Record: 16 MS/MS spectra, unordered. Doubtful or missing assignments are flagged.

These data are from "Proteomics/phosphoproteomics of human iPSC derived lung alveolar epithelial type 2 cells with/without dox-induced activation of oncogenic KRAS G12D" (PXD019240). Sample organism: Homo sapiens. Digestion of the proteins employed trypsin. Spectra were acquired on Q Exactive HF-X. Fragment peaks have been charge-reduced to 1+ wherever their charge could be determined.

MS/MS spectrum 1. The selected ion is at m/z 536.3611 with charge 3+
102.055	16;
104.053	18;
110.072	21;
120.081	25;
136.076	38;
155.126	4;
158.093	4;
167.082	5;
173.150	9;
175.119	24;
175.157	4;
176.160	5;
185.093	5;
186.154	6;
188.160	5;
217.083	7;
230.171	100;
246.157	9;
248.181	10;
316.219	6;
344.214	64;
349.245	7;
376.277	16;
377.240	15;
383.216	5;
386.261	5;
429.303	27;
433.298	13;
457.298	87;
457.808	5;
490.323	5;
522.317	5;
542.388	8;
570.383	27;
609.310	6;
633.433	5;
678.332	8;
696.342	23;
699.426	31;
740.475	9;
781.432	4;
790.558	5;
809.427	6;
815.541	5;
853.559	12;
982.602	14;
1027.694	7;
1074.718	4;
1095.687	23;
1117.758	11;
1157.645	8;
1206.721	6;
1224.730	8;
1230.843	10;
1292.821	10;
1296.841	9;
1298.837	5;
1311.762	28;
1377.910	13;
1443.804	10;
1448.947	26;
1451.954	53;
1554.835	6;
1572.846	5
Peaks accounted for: 376.28 [y1], 433.30 [y2], 790.56 [y3], 377.24 [b1], 490.32 [b2], 349.25 [a1], 120.08 [Imm-F], 230.17 [whole tag]
Top candidate: [TMT6plex]-FLGGLVK[TMT6plex]GK[TMT6plex] via the M+1 peak
Confidence: 0.70
Close rivals: -

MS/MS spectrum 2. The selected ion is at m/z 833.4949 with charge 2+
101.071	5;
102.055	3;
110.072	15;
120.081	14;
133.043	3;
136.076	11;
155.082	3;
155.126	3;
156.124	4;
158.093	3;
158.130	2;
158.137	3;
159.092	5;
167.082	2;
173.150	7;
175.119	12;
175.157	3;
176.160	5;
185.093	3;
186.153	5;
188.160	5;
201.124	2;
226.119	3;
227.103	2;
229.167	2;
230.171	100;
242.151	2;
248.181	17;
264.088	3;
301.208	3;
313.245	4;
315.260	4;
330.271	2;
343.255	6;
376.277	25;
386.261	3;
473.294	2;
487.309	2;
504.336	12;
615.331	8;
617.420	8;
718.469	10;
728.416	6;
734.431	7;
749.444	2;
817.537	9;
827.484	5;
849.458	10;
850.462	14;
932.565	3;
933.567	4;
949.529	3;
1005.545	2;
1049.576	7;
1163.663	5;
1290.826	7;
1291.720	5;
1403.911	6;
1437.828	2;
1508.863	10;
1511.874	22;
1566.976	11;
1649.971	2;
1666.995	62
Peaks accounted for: 376.28 [y1], 504.34 [y2], 617.42 [y3], 718.47 [y4], 817.54 [y5], 932.57 [y6], 734.43 [b3], 849.46 [b4], 1049.58 [b6], 487.31 [y2-NH3], 101.07 [Imm-Q], 136.08 [Imm-Y], 230.17 [whole tag]
Top candidate: [TMT6plex]-YLK[Succinyl]DVTLQK[TMT6plex]
Confidence: 0.85
Close rivals: -
Modified residues: a TMT 6/10/11-plex tag on the N-terminus, succinylation on K3 and a TMT 6/10/11-plex tag on K9
Monoisotopic mass: 1664.9755 Da
Explained intensity: 39%
From protein: Large ribosomal subunit protein uL22 (RPL17, P18621)
Protein's organism: Homo sapiens

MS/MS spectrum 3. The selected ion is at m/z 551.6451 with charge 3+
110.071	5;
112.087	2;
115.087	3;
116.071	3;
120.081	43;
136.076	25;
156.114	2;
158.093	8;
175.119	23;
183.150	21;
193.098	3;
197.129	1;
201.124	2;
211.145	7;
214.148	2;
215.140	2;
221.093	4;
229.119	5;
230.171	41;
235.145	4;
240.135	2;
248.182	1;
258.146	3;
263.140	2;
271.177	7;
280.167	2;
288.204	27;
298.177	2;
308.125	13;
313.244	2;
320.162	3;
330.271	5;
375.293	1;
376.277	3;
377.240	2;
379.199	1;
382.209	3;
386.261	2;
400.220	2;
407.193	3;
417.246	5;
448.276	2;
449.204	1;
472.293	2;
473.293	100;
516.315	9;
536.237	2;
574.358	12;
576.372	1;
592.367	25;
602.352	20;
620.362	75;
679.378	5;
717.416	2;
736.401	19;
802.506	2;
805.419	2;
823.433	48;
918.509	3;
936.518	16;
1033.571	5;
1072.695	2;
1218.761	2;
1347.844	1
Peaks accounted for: 175.12 [y1], 288.20 [y2], 417.25 [y3], 516.32 [y4], 679.38 [y5], 736.40 [y6], 823.43 [y7], 936.52 [y8], 1033.57 [y9], 473.29 [b2], 620.36 [b3], 717.42 [b4], 158.09 [y1-NH3], 271.18 [y2-NH3], 400.22 [y3-NH3], 805.42 [y7-H2O], 918.51 [y8-H2O], 602.35 [b3-H2O], 330.27 [a1], 592.37 [a3], 183.15 [PL-CO internal], 193.10 [GY-CO internal], 201.12 [LS internal], 211.15 [PL internal], 221.09 [GY internal], 229.12 [VE internal], 235.15 [YV-CO internal], 240.14 [LSG-H2O internal], 258.15 [LSG internal], 263.14 [YV internal], 280.17 [PLS-H2O internal], 298.18 [PLS internal], 308.13 [SGY internal], 320.16 [GYV internal], 407.19 [SGYV internal], 449.20 [GYVE internal], 112.09 [Imm-R-NH3], 120.08 [Imm-F], 136.08 [Imm-Y], 230.17 [whole tag]
Top candidate: K[TMT6plex]DFPLSGYVELR
Confidence: 0.90
Close rivals: [TMT6plex]-KDFPLSGYVELR (0.05)
Localization is not certain.
Modified residues: a TMT 6/10/11-plex tag on K1
Monoisotopic mass: 1651.9136 Da
Explained intensity: 91%
From protein: NADH dehydrogenase [ubiquinone] iron-sulfur protein 3, mitochondrial (NDUFS3, O75489)
Protein's organism: Homo sapiens

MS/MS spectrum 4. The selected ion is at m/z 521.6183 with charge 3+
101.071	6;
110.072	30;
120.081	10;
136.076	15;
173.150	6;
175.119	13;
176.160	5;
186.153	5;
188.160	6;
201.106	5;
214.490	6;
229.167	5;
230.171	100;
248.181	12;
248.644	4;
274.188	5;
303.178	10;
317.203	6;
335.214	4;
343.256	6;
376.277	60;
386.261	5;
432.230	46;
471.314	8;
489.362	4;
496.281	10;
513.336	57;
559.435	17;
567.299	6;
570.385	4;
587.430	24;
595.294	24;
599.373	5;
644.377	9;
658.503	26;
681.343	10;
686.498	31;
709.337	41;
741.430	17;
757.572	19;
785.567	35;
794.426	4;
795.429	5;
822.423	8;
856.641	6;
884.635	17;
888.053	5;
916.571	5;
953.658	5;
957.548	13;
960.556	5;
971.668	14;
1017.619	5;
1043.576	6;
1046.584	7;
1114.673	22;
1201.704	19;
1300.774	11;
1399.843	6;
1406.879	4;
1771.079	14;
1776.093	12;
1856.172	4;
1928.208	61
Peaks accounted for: 376.28 [y1], 513.34 [y2], 644.38 [y3], 741.43 [y4], 317.20 [b1], 432.23 [b2], 595.29 [b3], 709.34 [b4], 822.42 [b5], 567.30 [a3], 681.34 [a4], 794.43 [a5], 110.07 [Imm-H], 136.08 [Imm-Y], 230.17 [whole tag]
Top candidate: [TMT6plex]-SN[Deamidated]YNLPMHK[TMT6plex]
Confidence: 0.99
Close rivals: -
Modified residues: a TMT 6/10/11-plex tag on the N-terminus, deamidation on N2 and a TMT 6/10/11-plex tag on K9
Monoisotopic mass: 1561.8328 Da
Explained intensity: 44%
From protein: Large ribosomal subunit protein uL4 (RPL4, P36578)
Protein's organism: Homo sapiens

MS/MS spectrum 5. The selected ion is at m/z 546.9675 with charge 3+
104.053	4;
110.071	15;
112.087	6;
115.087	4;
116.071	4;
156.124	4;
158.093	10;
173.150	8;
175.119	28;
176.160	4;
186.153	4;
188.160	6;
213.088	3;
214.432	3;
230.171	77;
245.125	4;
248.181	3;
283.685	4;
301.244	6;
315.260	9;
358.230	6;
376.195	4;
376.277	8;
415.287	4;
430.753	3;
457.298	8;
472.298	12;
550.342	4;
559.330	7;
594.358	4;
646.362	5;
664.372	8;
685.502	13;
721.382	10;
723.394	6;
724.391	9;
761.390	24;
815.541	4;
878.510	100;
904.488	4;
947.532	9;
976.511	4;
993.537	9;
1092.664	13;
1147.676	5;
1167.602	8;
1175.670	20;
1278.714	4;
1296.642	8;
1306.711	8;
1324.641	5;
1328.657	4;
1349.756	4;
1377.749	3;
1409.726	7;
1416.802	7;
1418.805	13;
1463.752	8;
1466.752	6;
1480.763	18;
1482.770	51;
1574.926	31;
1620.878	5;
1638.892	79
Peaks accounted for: 175.12 [y1], 878.51 [y6], 993.54 [y7], 1167.60 [y9], 1296.64 [y10], 472.30 [b2], 559.33 [b3], 646.36 [b4], 761.39 [b5], 1175.67 [b7], 1306.71 [b8], 1377.75 [b9], 158.09 [y1-NH3], 245.13 [y2-NH3], 430.75 [y6-H2O++], 976.51 [y7-NH3], 315.26 [a1], 1147.68 [a7], 1278.71 [a8], 1349.76 [a9], 1638.89 [parent], 104.05 [Imm-M], 112.09 [Imm-R-NH3], 230.17 [whole tag]
Top candidate: [TMT6plex]-LESSN[Deamidated]GK[TMT6plex]MASR
Confidence: 0.99
Close rivals: -
Modified residues: a TMT 6/10/11-plex tag on the N-terminus, deamidation on N5 and a TMT 6/10/11-plex tag on K7
Monoisotopic mass: 1637.8813 Da
Explained intensity: 57%
From protein: Putative RNA-binding protein Luc7-like 1 (LUC7L, Q9NQ29)
Protein's organism: Homo sapiens

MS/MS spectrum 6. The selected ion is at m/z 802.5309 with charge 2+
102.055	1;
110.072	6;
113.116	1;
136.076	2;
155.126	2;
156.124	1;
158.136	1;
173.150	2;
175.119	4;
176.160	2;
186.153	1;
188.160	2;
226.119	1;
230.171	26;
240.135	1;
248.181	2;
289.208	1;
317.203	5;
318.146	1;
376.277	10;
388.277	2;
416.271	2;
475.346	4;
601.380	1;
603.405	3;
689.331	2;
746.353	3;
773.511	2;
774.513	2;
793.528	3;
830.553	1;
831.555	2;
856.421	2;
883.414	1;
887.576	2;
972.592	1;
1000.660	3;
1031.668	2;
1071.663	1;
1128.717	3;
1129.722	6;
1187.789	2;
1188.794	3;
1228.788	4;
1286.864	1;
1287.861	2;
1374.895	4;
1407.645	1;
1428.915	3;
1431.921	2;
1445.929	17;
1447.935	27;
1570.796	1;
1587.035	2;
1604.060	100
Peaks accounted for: 376.28 [y1], 475.35 [y2], 603.41 [y3], 773.51 [y5], 1187.79 [y7], 1286.86 [y8], 317.20 [b1], 416.27 [b2], 830.55 [b4], 887.58 [b5], 1000.66 [b6], 1128.72 [b7], 289.21 [a1], 388.28 [a2], 230.17 [whole tag], 774.51 [y5 isotope], 831.56 [b4 isotope], 1129.72 [b7 isotope], 1188.79 [y7 isotope], 1287.86 [y8 isotope]
Top candidate: [TMT6plex]-SVGK[TMT6plex]GLQVK[TMT6plex] via the M+1 peak
Confidence: 0.90
Close rivals: -
Modified residues: a TMT 6/10/11-plex tag on the N-terminus, a TMT 6/10/11-plex tag on K4 and a TMT 6/10/11-plex tag on K9
Monoisotopic mass: 1602.0437 Da
Explained intensity: 28%
From protein: Treacle protein (TCOF1, Q13428)
Protein's organism: Homo sapiens

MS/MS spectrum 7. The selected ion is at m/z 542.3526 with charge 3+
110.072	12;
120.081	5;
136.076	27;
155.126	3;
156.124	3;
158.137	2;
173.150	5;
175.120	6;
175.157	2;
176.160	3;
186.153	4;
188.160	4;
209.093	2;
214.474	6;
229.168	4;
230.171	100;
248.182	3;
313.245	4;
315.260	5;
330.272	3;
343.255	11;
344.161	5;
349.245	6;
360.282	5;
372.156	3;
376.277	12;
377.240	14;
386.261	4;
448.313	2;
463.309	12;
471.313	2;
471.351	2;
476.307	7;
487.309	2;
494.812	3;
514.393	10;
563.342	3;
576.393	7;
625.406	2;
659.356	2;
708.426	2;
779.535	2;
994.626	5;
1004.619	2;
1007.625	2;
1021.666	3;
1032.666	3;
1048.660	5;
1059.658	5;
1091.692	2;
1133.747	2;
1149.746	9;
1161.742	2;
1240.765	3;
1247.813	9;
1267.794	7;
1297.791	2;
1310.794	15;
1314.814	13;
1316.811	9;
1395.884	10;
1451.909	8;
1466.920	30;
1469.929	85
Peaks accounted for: 376.28 [y1], 463.31 [y2], 576.39 [y3], 1247.81 [y7], 377.24 [b1], 476.31 [b2], 563.34 [b3], 1048.66 [b5], 1161.74 [b6], 349.25 [a1], 448.31 [a2], 1133.75 [a6], 120.08 [Imm-F], 230.17 [whole tag]
Top candidate: [TMT6plex]-FVSQK[TMT6plex]ISK[TMT6plex] via the M+1 peak
Confidence: 0.99
Close rivals: -
Modified residues: a TMT 6/10/11-plex tag on the N-terminus, a TMT 6/10/11-plex tag on K5 and a TMT 6/10/11-plex tag on K8
Monoisotopic mass: 1623.0328 Da
Explained intensity: 34%
From protein: Nucleoporin Nup43 (NUP43, Q8NFH3)
Protein's organism: Homo sapiens

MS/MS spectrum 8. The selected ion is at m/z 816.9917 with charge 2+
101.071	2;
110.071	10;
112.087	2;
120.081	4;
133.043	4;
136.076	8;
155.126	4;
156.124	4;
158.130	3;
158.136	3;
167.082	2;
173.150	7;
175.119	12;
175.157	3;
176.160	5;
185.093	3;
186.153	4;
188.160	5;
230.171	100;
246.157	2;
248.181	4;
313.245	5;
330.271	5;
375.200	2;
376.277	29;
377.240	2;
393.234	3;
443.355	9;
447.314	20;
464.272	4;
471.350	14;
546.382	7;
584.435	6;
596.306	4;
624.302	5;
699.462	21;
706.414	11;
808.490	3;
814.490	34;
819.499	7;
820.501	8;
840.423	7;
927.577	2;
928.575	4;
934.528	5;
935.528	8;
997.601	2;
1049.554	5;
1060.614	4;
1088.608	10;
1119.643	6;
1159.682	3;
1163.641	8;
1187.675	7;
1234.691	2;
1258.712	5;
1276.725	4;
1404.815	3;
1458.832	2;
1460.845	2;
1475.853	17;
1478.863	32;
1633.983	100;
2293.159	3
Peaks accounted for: 376.28 [y1], 447.31 [y2], 546.38 [y3], 706.41 [y4], 819.50 [y5], 934.53 [y6], 1049.55 [y7], 471.35 [b2], 584.44 [b3], 699.46 [b4], 814.49 [b5], 927.58 [b6], 330.27 [a1], 443.36 [a2], 133.04 [Imm-C(cam)], 230.17 [whole tag]
Top candidate: K[TMT6plex]ILDDIC[Carbamidomethyl]VAK[TMT6plex]
Confidence: 0.98
Close rivals: -
Modified residues: a TMT 6/10/11-plex tag on K1, carbamidomethylation on C7 and a TMT 6/10/11-plex tag on K10
Monoisotopic mass: 1631.9686 Da
Explained intensity: 44%
From protein: Lysine--tRNA ligase (KARS1, Q15046)
Protein's organism: Homo sapiens

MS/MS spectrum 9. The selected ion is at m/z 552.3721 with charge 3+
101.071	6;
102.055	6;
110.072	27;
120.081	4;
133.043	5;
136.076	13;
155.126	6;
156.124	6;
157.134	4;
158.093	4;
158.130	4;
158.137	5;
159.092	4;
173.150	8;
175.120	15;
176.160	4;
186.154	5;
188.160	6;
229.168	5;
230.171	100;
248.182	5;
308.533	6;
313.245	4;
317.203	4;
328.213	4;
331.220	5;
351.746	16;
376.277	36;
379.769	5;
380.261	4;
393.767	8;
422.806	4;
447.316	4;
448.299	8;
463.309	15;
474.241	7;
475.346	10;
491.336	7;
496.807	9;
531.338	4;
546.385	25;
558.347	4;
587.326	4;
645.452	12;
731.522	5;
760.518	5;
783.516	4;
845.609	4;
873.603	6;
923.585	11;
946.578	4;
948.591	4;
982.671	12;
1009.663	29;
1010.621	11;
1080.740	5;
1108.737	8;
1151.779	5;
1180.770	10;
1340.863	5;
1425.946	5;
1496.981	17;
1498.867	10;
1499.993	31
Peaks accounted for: 376.28 [y1], 475.35 [y2], 546.39 [y3], 645.45 [y4], 448.30 [y6++], 331.22 [b1], 380.26 [b3++], 1009.66 [b5], 1108.74 [b6], 731.52 [a3], 1080.74 [a6], 110.07 [Imm-H], 230.17 [whole tag]
Top candidate: [TMT6plex]-TAK[TMT6plex]LHVAVK[TMT6plex] via the M+1 peak
Confidence: 0.99
Close rivals: -
Modified residues: a TMT 6/10/11-plex tag on the N-terminus, a TMT 6/10/11-plex tag on K3 and a TMT 6/10/11-plex tag on K9
Monoisotopic mass: 1653.0910 Da
Explained intensity: 43%

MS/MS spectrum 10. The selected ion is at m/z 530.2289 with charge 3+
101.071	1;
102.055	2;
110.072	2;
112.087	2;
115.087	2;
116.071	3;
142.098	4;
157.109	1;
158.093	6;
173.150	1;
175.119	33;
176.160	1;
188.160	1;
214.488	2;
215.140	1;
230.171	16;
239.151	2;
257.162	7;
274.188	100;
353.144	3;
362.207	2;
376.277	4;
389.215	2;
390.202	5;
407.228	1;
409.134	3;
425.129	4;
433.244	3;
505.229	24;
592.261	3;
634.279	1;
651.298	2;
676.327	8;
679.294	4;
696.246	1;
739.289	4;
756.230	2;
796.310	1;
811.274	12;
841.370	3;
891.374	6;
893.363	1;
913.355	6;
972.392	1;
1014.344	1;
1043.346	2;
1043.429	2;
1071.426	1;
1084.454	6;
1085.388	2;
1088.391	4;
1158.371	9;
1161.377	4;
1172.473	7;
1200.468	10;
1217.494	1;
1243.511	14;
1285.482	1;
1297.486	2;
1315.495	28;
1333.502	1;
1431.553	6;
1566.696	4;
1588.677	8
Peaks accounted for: 175.12 [y1], 274.19 [y2], 389.22 [y3], 676.33 [y6], 1084.45 [y10], 390.20 [b1], 505.23 [b2], 592.26 [b3], 679.29 [b4], 913.36 [b6], 1071.43 [b8], 1200.47 [b9], 1315.50 [b10], 157.11 [y1-H2O], 158.09 [y1-NH3], 257.16 [y2-NH3], 796.31 [y7-NH3], 893.36 [y8-NH3], 1297.49 [b10-H2O], 362.21 [a1], 651.30 [a4], 1043.43 [a8], 1172.47 [a9], 1588.68 [parent], 409.13 [SSPD[Cation:Na] internal], 425.13 [D[Cation:Na]SAE internal], 102.06 [Imm-E], 112.09 [Imm-R-NH3], 230.17 [whole tag]
Top candidate: [TMT6plex]-C[Carbamidomethyl]DSSPDSAEDVR with a sodium ion in place of a proton (+21.982 Da) (unlocalised)
Confidence: 0.90
Close rivals: -

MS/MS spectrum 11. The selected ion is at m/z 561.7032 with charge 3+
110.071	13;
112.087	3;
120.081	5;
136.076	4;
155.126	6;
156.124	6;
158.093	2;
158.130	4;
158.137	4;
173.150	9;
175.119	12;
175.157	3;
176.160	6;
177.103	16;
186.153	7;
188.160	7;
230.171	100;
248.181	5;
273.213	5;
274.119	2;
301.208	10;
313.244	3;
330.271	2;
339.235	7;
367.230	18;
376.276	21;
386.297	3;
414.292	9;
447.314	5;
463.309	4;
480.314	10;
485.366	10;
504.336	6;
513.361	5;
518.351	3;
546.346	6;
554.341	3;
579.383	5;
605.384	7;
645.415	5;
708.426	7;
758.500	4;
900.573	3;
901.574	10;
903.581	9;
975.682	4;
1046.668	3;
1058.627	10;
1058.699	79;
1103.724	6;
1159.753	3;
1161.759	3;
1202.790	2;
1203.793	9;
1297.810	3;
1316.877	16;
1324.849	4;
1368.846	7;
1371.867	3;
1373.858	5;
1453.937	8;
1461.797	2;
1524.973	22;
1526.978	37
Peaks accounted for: 376.28 [y1], 504.34 [y2], 1103.72 [y5], 1202.79 [y6], 367.23 [b1], 480.31 [b2], 579.38 [b3], 708.43 [b4], 339.24 [a1], 110.07 [Imm-H], 230.17 [whole tag], 1203.79 [y6 isotope]
Top candidate: [TMT6plex]-HLVEIK[TMT6plex]QK[TMT6plex] via the M+1 peak
Confidence: 0.99
Close rivals: -
Modified residues: a TMT 6/10/11-plex tag on the N-terminus, a TMT 6/10/11-plex tag on K6 and a TMT 6/10/11-plex tag on K8
Monoisotopic mass: 1681.0859 Da
Explained intensity: 33%
From protein: Tumor protein D53 (TPD52L1, Q16890)
Protein's organism: Homo sapiens

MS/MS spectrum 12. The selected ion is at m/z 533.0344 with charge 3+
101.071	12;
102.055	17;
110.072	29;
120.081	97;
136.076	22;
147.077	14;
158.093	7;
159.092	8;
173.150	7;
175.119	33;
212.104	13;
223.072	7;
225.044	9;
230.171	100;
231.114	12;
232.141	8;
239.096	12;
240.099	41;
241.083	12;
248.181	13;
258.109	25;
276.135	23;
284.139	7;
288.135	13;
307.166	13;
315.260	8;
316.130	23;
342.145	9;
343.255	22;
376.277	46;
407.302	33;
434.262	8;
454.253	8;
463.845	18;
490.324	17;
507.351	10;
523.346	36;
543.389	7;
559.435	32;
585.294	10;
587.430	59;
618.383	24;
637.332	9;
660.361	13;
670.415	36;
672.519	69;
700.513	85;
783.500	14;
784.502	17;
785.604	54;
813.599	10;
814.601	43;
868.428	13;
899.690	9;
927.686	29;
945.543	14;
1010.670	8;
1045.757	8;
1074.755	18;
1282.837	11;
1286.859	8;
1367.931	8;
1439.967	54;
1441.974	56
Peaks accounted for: 376.28 [y1], 523.35 [y2], 670.42 [y3], 783.50 [y4], 587.43 [b1], 700.51 [b2], 813.60 [b3], 407.30 [b3++], 463.85 [b4++], 559.44 [a1], 672.52 [a2], 785.60 [a3], 120.08 [Imm-F], 230.17 [whole tag], 784.50 [y4 isotope], 814.60 [b3 isotope]
Top candidate: [TMT6plex]-K[TMT6plex]LILFFK[TMT6plex] via the M+1 peak
Confidence: 0.99
Close rivals: -
Modified residues: a TMT 6/10/11-plex tag on the N-terminus, a TMT 6/10/11-plex tag on K1 and a TMT 6/10/11-plex tag on K7
Monoisotopic mass: 1595.0783 Da
Explained intensity: 50%
From protein: Nuclear receptor corepressor 1 (NCOR1, O75376)
Protein's organism: Homo sapiens

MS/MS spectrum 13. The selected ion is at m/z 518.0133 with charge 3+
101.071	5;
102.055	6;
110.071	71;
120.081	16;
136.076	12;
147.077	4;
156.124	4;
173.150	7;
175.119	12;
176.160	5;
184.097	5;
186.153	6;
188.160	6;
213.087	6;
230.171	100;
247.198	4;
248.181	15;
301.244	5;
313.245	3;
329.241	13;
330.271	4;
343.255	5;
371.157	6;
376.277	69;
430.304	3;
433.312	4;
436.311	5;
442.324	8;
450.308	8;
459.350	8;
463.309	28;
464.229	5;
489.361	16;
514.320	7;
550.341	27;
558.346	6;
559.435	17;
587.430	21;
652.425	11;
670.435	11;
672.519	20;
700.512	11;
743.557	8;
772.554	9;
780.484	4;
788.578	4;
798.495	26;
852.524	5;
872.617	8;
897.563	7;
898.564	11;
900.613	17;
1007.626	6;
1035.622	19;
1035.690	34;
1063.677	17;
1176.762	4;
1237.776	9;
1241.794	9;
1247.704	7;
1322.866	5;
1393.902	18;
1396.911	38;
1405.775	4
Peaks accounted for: 376.28 [y1], 489.36 [y2], 652.43 [y3], 780.48 [y4], 587.43 [b1], 700.51 [b2], 450.31 [b4++], 559.44 [a1], 672.52 [a2], 743.56 [a3], 101.07 [Imm-Q], 136.08 [Imm-Y], 230.17 [whole tag]
Top candidate: [TMT6plex]-K[TMT6plex]IAQYLK[TMT6plex] via the M+1 peak
Confidence: 0.99
Close rivals: -
Modified residues: a TMT 6/10/11-plex tag on the N-terminus, a TMT 6/10/11-plex tag on K1 and a TMT 6/10/11-plex tag on K7
Monoisotopic mass: 1550.0164 Da
Explained intensity: 35%
From protein: 1-phosphatidylinositol 4,5-bisphosphate phosphodiesterase eta-1 (PLCH1, Q4KWH8)
Protein's organism: Homo sapiens

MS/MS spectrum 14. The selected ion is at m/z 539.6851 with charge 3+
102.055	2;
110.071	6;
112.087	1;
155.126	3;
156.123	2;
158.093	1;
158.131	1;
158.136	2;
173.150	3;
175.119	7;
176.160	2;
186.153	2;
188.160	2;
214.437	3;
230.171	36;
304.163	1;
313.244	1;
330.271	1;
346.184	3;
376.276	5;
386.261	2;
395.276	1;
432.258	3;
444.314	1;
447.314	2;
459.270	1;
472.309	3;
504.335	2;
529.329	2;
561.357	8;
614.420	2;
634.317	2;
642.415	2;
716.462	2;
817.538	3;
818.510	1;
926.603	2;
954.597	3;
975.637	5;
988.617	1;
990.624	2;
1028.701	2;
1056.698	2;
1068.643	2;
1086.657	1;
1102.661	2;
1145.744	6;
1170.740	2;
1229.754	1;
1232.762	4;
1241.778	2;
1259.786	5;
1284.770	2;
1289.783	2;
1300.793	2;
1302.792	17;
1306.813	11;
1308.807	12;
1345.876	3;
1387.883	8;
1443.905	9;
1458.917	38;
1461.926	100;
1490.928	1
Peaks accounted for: 376.28 [y1], 447.31 [y2], 504.34 [y3], 561.36 [y4], 975.64 [y6], 1145.74 [y8], 472.31 [b3], 529.33 [b4], 642.42 [b5], 1056.70 [b7], 1170.74 [b9], 1241.78 [b10], 444.31 [a3], 614.42 [a5], 1028.70 [a7], 230.17 [whole tag]
Top candidate: GGK[TMT6plex]GLGK[TMT6plex]GGAK[TMT6plex]
Confidence: 0.90
Close rivals: -
Modified residues: a TMT 6/10/11-plex tag on K3, a TMT 6/10/11-plex tag on K7 and a TMT 6/10/11-plex tag on K11
Monoisotopic mass: 1616.0342 Da
Explained intensity: 22%
From protein: Histone H4 (H4C1, P62805)
Protein's organism: Homo sapiens

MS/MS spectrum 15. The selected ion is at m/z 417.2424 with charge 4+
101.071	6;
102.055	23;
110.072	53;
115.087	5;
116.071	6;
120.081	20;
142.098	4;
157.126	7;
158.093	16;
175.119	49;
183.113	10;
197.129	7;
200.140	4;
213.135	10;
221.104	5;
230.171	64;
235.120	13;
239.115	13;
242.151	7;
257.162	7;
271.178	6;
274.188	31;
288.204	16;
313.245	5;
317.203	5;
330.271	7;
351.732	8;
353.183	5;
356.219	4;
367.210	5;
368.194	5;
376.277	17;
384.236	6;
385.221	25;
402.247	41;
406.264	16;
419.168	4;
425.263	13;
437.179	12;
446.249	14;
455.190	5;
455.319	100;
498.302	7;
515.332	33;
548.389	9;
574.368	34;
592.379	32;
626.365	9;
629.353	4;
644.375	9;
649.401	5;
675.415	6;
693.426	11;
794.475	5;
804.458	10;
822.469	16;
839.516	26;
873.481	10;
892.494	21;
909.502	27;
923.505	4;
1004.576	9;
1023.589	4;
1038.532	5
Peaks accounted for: 175.12 [y1], 274.19 [y2], 402.25 [y3], 515.33 [y4], 644.38 [y5], 455.32 [b2], 592.38 [b3], 693.43 [b4], 822.47 [b5], 909.50 [b6], 158.09 [y1-NH3], 257.16 [y2-NH3], 384.24 [y3-H2O], 385.22 [y3-NH3], 498.30 [y4-NH3], 626.37 [y5-H2O], 574.37 [b3-H2O], 675.42 [b4-H2O], 804.46 [b5-H2O], 446.25 [b6-H2O++], 1004.58 [b7-H2O], 330.27 [a1], 794.48 [a5], 221.10 [HT-H2O internal], 235.12 [PH internal], 239.12 [HT internal], 242.15 [LQ internal], 356.22 [LEL internal], 455.19 [HTES internal], 101.07 [Imm-Q], 102.06 [Imm-E], 110.07 [Imm-H], 230.17 [whole tag]
Top candidate: K[TMT6plex]PHTESLELQVR
Confidence: 0.98
Close rivals: -
Modified residues: a TMT 6/10/11-plex tag on K1
Monoisotopic mass: 1664.9413 Da
Explained intensity: 71%
From protein: Extended synaptotagmin-1 (ESYT1, Q9BSJ8)
Protein's organism: Homo sapiens

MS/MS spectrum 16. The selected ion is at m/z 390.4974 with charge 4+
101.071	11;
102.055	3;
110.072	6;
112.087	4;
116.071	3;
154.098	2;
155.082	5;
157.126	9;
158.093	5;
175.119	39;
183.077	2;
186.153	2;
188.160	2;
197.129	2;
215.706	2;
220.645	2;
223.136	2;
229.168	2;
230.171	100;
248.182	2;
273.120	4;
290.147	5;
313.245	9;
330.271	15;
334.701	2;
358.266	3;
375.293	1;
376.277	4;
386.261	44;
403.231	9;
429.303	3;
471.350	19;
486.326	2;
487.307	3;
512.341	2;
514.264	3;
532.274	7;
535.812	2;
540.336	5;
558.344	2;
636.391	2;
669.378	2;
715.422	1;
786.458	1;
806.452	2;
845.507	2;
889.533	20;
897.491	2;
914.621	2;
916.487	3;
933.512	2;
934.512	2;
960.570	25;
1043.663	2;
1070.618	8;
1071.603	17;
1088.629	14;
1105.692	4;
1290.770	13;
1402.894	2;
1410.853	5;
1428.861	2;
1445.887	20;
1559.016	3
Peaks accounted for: 175.12 [y1], 290.15 [y2], 403.23 [y3], 532.27 [y4], 889.53 [y5], 960.57 [y6], 1088.63 [y7], 1445.89 [y8], 471.35 [b2], 158.09 [y1-NH3], 273.12 [y2-NH3], 514.26 [y4-H2O], 1070.62 [y7-H2O], 1071.60 [y7-NH3], 535.81 [y7-H2O++], 1428.86 [y8-NH3], 429.30 [AK[TMT6plex] internal], 486.33 [K[TMT6plex]Q internal], 487.31 [K[TMT6plex]E internal], 540.34 [AK[TMT6plex]E-H2O internal], 558.34 [AK[TMT6plex]E internal], 715.42 [K[TMT6plex]ELD internal], 914.62 [K[TMT6plex]QAK[TMT6plex] internal], 101.07 [Imm-Q], 102.06 [Imm-E], 112.09 [Imm-R-NH3], 230.17 [whole tag]
Top candidate: LK[TMT6plex]QAK[TMT6plex]ELDR
Confidence: 0.99
Close rivals: -
Modified residues: a TMT 6/10/11-plex tag on K2 and a TMT 6/10/11-plex tag on K5
Monoisotopic mass: 1557.9608 Da
Explained intensity: 67%
From protein: MICOS complex subunit MIC19 (CHCHD3, Q9NX63)
Protein's organism: Homo sapiens